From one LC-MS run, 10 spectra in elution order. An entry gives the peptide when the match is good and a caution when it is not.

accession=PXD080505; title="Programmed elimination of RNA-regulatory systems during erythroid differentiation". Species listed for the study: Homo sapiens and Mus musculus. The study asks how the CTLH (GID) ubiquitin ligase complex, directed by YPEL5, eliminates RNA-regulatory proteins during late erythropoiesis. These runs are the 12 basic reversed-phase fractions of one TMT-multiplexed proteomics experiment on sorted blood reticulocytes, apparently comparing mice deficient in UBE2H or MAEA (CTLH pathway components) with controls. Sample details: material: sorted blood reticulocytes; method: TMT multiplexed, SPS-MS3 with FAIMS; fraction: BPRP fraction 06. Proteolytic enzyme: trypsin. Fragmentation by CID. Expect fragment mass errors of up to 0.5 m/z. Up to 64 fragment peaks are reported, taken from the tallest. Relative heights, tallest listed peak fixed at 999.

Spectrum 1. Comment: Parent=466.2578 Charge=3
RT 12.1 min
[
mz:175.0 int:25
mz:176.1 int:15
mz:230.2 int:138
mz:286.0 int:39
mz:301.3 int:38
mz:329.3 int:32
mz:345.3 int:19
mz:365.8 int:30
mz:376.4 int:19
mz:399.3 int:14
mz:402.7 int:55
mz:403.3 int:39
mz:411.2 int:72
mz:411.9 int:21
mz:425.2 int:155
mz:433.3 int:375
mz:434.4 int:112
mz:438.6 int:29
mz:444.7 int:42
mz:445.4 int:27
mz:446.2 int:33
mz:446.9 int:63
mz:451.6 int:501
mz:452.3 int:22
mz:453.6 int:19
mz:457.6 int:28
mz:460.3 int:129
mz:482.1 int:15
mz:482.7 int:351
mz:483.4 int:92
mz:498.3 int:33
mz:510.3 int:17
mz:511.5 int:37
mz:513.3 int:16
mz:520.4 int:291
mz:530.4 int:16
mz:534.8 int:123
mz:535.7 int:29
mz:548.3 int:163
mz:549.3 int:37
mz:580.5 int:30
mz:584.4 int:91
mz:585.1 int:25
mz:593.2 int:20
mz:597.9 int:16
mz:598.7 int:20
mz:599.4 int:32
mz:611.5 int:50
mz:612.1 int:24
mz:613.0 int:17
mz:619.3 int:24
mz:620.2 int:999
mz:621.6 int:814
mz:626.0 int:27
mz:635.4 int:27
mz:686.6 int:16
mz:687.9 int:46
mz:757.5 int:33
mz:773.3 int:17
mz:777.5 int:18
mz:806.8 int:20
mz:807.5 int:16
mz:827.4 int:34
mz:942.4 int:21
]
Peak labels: 301.3 (a1) | 329.3 (b1) | 402.7 (y5²⁺) | 433.3 (y2) | 434.4 (y2 M+1) | 460.3 (parent-H2O³⁺) | 482.7 (b6²⁺) | 511.5 (b7²⁺) | 534.8 (y7²⁺) | 827.4 (b5)
Best match: (tmt)-VYTPHDGK(tmt), carrying a sodium ion in place of a proton (+21.982 Da) at an undetermined site
Confidence: strong, 90%
Not ruled out: none close

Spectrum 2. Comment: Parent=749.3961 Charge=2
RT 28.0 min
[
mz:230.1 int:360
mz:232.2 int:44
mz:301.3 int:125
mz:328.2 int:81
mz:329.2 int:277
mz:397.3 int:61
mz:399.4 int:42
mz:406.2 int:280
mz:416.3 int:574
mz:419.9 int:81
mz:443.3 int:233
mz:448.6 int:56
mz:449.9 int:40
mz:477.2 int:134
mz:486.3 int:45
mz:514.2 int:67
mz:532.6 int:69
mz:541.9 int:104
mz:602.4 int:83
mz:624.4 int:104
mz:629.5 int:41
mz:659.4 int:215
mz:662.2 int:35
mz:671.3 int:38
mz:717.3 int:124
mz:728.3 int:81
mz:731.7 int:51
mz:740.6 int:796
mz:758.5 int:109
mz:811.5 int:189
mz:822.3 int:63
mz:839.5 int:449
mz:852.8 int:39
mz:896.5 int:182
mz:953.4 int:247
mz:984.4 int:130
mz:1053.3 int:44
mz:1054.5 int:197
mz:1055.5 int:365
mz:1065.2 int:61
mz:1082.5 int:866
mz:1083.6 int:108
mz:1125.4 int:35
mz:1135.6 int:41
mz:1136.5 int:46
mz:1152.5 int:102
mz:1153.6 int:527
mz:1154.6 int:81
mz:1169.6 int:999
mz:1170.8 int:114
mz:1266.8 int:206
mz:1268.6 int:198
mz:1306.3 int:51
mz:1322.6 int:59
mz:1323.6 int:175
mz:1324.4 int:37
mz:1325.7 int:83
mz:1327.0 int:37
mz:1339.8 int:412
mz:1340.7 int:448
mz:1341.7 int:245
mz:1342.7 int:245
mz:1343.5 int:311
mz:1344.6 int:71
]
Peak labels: 232.2 (y2) | 301.3 (a1) | 328.2 (y3-NH3) | 329.2 (b1) | 399.4 (y4-NH3) | 416.3 (y4) | 443.3 (b2) | 486.3 (a3) | 514.2 (b3) | 602.4 (y6) | 629.5 (b4) | 659.4 (y7) | 740.6 (parent-H2O²⁺) | 758.5 (y8) | 811.5 (a6) | 839.5 (b6) | 896.5 (b7) | 953.4 (b8) | 984.4 (y10) | 1055.5 (y11) | 1082.5 (b9) | 1083.6 (b9 M+1) | 1135.6 (b10-H2O) | 1136.5 (b10-NH3) | 1152.5 (y12-NH3) | 1153.6 (b10) | 1154.6 (b10 M+1) | 1169.6 (y12) | 1170.8 (y12 M+1) | 1266.8 (b11) | 1323.6 (b12)
Best match: (tmt)-VNADE(-h2o)VGGEALGR
Confidence: moderate, 80%
Not ruled out: (tmt)-VNAD(-h2o)EVGGEALGR, very weak, 10%
The peaks do not settle the modification site.

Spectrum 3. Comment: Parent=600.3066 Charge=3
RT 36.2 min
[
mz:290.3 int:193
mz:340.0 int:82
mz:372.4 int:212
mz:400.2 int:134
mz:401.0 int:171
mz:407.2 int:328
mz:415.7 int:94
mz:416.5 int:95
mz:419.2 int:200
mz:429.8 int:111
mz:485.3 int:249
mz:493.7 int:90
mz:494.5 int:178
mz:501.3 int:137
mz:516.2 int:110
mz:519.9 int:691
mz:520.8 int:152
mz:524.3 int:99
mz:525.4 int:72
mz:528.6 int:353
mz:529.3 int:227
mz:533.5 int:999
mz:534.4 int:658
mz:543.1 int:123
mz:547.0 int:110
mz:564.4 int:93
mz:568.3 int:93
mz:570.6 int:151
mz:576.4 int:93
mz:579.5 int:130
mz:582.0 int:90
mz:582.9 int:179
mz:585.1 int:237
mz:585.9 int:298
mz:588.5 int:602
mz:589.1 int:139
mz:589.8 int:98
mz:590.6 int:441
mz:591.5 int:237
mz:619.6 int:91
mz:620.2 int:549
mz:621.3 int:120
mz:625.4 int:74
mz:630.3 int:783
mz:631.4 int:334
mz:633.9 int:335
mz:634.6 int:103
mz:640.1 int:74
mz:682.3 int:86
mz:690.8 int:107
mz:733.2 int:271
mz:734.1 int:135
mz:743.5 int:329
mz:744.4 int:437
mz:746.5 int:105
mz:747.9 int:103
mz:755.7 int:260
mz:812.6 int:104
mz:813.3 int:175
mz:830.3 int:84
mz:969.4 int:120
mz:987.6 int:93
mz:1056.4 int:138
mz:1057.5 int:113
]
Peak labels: 290.3 (y2) | 372.4 (a2 or b5²⁺) | 400.2 (b2) | 415.7 (y7²⁺) | 419.2 (y3) | 485.3 (b7²⁺) | 501.3 (b3) | 516.2 (y4-NH3) | 528.6 (y9²⁺) | 533.5 (b8²⁺ or y4) | 585.1 (y10²⁺) | 590.6 (b9²⁺) | 620.2 (y5) | 621.3 (y5 M+1) | 630.3 (b4) | 631.4 (b4 M+1) | 633.9 (b10²⁺) | 690.8 (b11²⁺) | 733.2 (y6) | 734.1 (y6 M+1) | 743.5 (b5) | 755.7 (b12²⁺) | 830.3 (y7) | 969.4 (b7) | 1056.4 (y9) | 1057.5 (y9 M+1)
Best match: (tmt)-AVTELN(-nh3)EPLSNEDR
Confidence: moderate, 75%
Not ruled out: none close

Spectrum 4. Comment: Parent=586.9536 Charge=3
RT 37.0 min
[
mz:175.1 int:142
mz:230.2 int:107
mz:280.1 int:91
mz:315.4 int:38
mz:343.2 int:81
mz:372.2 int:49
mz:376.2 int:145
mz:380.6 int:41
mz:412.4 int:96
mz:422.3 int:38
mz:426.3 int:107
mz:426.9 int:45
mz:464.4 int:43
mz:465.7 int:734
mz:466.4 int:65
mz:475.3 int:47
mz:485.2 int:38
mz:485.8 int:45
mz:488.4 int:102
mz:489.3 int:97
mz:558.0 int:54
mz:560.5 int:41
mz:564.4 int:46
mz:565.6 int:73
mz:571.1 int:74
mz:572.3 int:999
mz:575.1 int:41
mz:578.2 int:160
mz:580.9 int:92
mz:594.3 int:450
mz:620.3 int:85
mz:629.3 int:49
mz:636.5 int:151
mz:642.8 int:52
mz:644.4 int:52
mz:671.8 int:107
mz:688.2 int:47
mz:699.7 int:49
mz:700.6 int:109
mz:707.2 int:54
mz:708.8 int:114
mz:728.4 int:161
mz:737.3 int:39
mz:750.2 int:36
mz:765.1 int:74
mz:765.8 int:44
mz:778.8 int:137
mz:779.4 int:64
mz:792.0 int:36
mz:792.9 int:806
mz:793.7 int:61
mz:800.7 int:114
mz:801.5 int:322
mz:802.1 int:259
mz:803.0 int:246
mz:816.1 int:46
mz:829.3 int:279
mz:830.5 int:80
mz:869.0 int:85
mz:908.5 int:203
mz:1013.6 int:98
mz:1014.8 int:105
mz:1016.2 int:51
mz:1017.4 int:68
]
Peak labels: none
Best match: unknown

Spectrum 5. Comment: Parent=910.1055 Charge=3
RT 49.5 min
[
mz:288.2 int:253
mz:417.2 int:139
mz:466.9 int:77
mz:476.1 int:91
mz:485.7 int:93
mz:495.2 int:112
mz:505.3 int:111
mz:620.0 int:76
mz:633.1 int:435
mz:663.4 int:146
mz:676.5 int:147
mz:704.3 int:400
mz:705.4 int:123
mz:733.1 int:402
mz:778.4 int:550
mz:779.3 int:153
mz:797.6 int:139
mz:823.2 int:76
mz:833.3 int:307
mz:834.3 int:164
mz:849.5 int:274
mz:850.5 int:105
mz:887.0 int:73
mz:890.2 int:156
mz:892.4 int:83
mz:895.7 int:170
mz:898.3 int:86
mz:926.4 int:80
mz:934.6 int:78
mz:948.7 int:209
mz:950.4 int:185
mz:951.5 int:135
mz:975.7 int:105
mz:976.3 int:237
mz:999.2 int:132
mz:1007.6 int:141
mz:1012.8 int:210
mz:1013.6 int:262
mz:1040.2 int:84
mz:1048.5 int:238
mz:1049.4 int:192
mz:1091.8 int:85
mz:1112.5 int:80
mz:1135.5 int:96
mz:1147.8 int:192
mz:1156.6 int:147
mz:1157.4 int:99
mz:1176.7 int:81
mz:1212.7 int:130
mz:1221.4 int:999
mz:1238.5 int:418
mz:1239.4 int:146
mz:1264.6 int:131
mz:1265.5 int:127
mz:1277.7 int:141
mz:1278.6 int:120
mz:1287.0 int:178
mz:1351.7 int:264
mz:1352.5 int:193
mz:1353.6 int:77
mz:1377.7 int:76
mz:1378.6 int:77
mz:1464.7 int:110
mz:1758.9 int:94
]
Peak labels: 288.2 (y2) | 417.2 (y3) | 485.7 (y8²⁺) | 505.3 (b2) | 620.0 (y11²⁺) | 633.1 (y5) | 663.4 (b4) | 676.5 (y12²⁺) | 704.3 (y6) | 705.4 (y6 M+1) | 733.1 (y13²⁺) | 778.4 (b5) | 779.3 (b5 M+1) | 797.6 (y14²⁺) | 823.2 (b14²⁺) | 833.3 (y7) | 834.3 (y7 M+1) | 849.5 (b6) | 850.5 (b6 M+1) | 890.2 (y16²⁺) | 948.7 (b16²⁺) | 950.4 (b7) | 951.5 (b7 M+1) | 976.3 (y18²⁺) | 1007.6 (b8) | 1012.8 (b17²⁺) | 1048.5 (b18²⁺) | 1091.8 (b19²⁺) | 1112.5 (y21²⁺) | 1135.5 (b9) | 1156.6 (b20²⁺) | 1176.7 (y22²⁺) | 1221.4 (b21²⁺ or y11-NH3) | 1238.5 (y11) | 1239.4 (y11 M+1) | 1264.6 (b10) | 1265.5 (b10 M+1) | 1277.7 (b22²⁺) | 1351.7 (y12) | 1352.5 (y12 M+1) | 1377.7 (b11) | 1378.6 (b11 M+1) | 1464.7 (y13) | 1758.9 (b15)
Best match: (tmt)-FQSADATGQELLD(-h2o)GNHEASEEIR
Confidence: strong, 85%
Not ruled out: none close
Mass error: +0.3 ppm
Protein: Spectrin alpha chain, erythrocytic 1 (Spta1, P08032)
Residues: 424-446
Order not fixed by the main ion series: S3-A4, D13-G14

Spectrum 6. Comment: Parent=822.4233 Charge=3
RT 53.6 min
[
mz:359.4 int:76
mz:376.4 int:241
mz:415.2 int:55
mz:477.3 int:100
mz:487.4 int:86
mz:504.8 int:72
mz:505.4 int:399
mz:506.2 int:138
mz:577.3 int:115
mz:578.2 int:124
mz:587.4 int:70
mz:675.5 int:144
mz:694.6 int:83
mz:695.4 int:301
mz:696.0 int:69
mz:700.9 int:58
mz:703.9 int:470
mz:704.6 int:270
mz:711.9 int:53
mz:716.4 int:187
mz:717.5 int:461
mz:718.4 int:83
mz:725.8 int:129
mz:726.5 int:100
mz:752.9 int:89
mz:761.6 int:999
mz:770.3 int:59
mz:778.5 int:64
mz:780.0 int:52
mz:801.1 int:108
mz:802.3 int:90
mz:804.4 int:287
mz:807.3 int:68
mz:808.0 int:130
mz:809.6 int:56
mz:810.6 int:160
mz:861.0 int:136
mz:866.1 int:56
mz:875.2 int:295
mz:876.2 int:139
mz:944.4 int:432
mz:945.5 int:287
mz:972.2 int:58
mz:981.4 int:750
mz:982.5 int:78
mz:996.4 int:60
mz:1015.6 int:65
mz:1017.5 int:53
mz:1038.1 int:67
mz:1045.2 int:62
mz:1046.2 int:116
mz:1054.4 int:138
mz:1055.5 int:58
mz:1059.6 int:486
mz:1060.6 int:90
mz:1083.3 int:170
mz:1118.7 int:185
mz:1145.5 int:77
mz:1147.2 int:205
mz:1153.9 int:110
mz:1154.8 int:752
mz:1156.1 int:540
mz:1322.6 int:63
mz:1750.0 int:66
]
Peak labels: none
Best match: no peptide assigned

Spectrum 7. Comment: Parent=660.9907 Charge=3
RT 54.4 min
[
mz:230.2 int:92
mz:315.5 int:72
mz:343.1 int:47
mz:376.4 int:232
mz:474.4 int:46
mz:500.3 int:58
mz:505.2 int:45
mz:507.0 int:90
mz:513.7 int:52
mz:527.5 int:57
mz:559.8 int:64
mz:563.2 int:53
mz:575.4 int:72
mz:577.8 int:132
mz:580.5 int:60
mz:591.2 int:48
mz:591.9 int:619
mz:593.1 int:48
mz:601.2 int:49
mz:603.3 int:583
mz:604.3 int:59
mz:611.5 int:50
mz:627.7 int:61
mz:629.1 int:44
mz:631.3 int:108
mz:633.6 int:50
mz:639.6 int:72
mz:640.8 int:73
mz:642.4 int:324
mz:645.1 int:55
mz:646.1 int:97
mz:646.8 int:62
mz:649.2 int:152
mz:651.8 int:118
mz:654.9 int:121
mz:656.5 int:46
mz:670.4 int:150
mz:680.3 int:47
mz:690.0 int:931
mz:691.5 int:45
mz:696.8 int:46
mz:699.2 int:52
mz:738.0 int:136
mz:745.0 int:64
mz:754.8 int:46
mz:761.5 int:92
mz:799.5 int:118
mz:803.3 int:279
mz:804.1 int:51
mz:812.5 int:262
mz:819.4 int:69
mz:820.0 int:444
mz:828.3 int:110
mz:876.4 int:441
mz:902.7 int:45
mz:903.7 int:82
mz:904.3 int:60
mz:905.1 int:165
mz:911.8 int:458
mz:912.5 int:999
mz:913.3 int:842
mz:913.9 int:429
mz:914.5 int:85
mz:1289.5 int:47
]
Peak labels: 343.1 (b1) | 376.4 (y1) | 474.4 (b2) | 507.0 (y2 or b7-H2O²⁺) | 575.4 (a3) | 577.8 (y7²⁺) | 591.9 (b8²⁺) | 603.3 (b3) | 604.3 (b3 M+1) | 646.1 (y8²⁺) | 654.9 (parent-H2O³⁺) | 656.5 (b9²⁺) | 670.4 (y3) | 690.0 (y9²⁺) | 738.0 (b10²⁺) | 799.5 (y4) | 803.3 (b11²⁺) | 820.0 (y11²⁺)
Best match: (tmt)-LMESHGFEEYMK(tmt) with a sodium ion in place of a proton (+21.982 Da) (unlocalised)
Confidence: strong, 90%
Not ruled out: none close
Protein: Fatty acid-binding protein 5 (Fabp5, Q05816)
Residues: 13-24

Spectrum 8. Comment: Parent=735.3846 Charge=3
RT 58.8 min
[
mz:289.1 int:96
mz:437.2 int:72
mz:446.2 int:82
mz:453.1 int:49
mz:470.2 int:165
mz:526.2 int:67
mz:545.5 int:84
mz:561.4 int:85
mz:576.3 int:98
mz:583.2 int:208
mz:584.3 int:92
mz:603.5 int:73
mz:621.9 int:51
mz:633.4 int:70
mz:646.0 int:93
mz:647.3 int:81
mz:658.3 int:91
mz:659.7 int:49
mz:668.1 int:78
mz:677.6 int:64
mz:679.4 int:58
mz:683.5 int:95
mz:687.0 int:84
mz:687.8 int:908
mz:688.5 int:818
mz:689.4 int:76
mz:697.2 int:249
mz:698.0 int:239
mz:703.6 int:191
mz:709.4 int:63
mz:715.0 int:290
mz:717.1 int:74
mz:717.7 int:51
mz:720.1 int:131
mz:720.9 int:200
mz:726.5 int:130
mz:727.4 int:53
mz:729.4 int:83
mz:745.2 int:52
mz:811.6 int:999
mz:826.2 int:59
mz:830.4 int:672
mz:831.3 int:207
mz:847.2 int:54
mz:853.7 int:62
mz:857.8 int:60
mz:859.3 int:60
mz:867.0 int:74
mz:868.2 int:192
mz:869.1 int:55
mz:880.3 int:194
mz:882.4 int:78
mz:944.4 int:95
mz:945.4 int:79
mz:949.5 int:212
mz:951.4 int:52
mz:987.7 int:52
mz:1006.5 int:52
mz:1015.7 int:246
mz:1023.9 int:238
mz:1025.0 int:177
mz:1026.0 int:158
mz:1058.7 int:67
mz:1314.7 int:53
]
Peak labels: none
Best match: no reliable match

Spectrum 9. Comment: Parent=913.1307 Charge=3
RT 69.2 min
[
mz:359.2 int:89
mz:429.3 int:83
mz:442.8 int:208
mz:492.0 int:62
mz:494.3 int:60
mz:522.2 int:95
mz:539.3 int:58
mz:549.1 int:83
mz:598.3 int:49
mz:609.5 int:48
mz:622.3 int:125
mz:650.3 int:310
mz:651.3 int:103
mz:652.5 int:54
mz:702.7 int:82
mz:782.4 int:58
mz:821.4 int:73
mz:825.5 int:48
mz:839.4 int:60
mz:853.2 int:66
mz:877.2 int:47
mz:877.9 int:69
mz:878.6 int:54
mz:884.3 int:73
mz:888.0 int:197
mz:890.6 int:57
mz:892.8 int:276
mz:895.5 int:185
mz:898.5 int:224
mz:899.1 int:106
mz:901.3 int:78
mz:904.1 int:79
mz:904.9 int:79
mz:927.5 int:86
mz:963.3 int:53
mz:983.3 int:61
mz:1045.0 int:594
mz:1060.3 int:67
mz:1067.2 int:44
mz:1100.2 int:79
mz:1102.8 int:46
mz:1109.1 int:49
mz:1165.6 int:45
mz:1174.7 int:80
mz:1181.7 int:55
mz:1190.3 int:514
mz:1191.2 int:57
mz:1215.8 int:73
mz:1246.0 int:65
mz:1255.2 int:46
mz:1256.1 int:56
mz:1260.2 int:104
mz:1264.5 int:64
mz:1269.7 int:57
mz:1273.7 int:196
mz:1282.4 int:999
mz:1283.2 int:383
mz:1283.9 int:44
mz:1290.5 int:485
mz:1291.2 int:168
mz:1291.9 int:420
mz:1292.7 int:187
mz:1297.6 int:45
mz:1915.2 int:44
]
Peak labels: none
Best match: no confident match

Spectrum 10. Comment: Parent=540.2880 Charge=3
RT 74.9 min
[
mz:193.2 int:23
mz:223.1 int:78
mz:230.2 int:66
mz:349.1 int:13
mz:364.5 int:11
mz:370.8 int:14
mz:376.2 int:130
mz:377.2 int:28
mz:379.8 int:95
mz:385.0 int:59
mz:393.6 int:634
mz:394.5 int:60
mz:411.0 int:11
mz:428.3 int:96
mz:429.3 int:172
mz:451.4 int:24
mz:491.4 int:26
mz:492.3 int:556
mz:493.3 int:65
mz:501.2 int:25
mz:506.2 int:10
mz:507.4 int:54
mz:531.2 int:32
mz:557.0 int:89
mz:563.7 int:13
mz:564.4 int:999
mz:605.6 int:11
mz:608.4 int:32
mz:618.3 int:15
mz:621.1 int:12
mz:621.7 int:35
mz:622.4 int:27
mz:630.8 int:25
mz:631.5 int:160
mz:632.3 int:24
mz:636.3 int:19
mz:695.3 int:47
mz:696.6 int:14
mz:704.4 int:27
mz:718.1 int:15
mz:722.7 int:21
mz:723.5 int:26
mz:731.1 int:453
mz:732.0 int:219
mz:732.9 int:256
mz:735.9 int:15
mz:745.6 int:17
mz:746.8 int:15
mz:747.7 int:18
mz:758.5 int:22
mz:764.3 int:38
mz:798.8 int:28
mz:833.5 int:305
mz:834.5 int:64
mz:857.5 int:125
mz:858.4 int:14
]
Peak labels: 376.2 (y1) | 428.3 (b5²⁺) | 451.4 (y5²⁺) | 492.3 (b2 or b6²⁺) | 507.4 (y2) | 557.0 (b7²⁺) | 564.4 (y7²⁺) | 764.3 (y4)
Best match: (tmt)-FDILDQEMK(tmt) with a sodium ion in place of a proton (+21.982 Da) (unlocalised)
Confidence: strong, 90%
Not ruled out: none close